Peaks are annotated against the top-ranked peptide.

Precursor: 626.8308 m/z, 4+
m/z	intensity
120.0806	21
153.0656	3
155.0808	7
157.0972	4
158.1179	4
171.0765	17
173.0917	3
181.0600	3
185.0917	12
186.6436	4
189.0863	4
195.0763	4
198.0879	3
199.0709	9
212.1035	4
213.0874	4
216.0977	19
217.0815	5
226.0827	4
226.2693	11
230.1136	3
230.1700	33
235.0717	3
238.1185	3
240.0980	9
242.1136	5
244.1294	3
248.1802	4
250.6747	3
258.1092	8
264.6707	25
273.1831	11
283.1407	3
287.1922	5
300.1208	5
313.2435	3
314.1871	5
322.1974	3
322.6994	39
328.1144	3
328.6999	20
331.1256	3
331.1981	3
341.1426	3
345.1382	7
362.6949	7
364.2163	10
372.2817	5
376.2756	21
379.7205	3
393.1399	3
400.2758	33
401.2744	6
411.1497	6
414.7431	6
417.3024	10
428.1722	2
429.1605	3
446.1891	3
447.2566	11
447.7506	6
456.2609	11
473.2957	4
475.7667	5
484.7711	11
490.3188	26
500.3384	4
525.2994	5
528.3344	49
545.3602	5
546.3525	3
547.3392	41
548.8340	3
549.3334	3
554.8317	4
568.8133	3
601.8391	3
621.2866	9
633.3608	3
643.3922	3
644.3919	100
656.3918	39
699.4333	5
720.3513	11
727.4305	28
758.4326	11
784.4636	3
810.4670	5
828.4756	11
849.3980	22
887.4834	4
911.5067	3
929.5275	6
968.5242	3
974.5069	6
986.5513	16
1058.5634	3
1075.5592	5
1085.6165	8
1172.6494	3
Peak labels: [(644.3919, "y4"), (528.3344, "b3"), (547.3392, "y3"), (322.6994, "y4 2+"), (656.3918, "b4"), (230.1700, "intact tag"), (400.2758, "b2"), (727.4305, "b5"), (490.3188, "y2"), (376.2756, "y1"), (216.0977, "int(SQ)"), (171.0765, "int(TS-H2O)"), (986.5513, "b8"), (758.4326, "y5"), (828.4756, "b6"), (240.0980, "int(QE-H2O)"), (199.0709, "int(SE-H2O)"), (258.1092, "int(QE)"), (1085.6165, "b9"), (155.0808, "int(PG)"), (345.1382, "int(SQE)"), (929.5275, "b7"), (974.5069, "y7"), (699.4333, "a5"), (372.2817, "a2"), (810.4670, "b6-H2O"), (1075.5592, "y8"), (314.1871, "y4-NH3 2+"), (287.1922, "b1"), (217.0815, "int(SE)"), (157.0972, "int(GV)"), (212.1035, "int(NP)"), (189.0863, "int(TS)"), (473.2957, "y2-NH3"), (887.4834, "y6"), (500.3384, "a3"), (198.0879, "int(SQ-H2O)"), (1172.6494, "b10"), (331.1256, "int(SEN)"), (379.7205, "y5 2+"), (446.1891, "int(SQET)"), (244.1294, "int(GVS)"), (911.5067, "b7-H2O"), (230.1136, "int(QE-CO)"), (341.1426, "int(ENP)"), (173.0917, "int(AT)")]
First choice: [TMT6plex]-GIQQATTGVSQETSENPGNK[TMT6plex]
ID confidence: 99%
Elemental formula: C98[13C]8H176N28[15N]2O39
Precursor mass error: +0.8 ppm
Share of listed intensity explained: 64%
Bonds covered: 18 of 19
Protein match: Glucocorticoid receptor (NR3C1, P04150)
Taxon: Homo sapiens
Order not shown by the fragments: Q11-E12

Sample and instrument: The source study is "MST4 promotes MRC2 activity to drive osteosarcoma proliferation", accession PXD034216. Source organism: Homo sapiens. Conditions of this sample: strain: SaOS-2; material: osteosarcoma cells; tmt mix: MST4 overexpression and empty vector control, three replicates each. Digestion of the proteins employed trypsin. Measured on Orbitrap Fusion (HCD).